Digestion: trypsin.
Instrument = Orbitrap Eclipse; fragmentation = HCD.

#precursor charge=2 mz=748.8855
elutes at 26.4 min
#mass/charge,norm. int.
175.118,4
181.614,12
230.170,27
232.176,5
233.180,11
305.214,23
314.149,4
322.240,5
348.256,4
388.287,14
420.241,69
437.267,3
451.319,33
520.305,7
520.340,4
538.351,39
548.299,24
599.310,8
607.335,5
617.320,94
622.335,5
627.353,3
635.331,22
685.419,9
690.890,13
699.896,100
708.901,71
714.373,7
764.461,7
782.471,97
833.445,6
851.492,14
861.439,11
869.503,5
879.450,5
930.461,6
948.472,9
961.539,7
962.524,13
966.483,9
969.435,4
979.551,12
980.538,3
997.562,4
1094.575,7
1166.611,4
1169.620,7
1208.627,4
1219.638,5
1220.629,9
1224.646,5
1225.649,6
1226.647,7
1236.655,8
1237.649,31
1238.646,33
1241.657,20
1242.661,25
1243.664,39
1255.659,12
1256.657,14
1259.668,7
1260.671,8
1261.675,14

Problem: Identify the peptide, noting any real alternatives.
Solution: {"(tmtpro)-DQS(ph)PFSK(tmtpro)": "99%"}

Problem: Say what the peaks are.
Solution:
m/z 699.896: prec-H3PO4 2+
m/z 782.471: y4
m/z 617.320: b3-H3PO4
m/z 420.241: b1
m/z 538.351: y2
m/z 451.319: y1
m/z 548.299: b2
m/z 305.214: cleaved tag
m/z 851.492: y5-H3PO4
m/z 979.551: y6-H3PO4
m/z 861.439: b5-H3PO4
m/z 685.419: y3
m/z 948.472: b6-H3PO4
m/z 764.461: y4-H2O
m/z 714.373: b4-H3PO4
m/z 520.305: a2
m/z 520.340: y2-H2O

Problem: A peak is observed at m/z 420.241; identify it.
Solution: m/z 420.241, ion b1, the first residue (D), charge 1+.

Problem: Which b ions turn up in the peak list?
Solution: b1 and b2.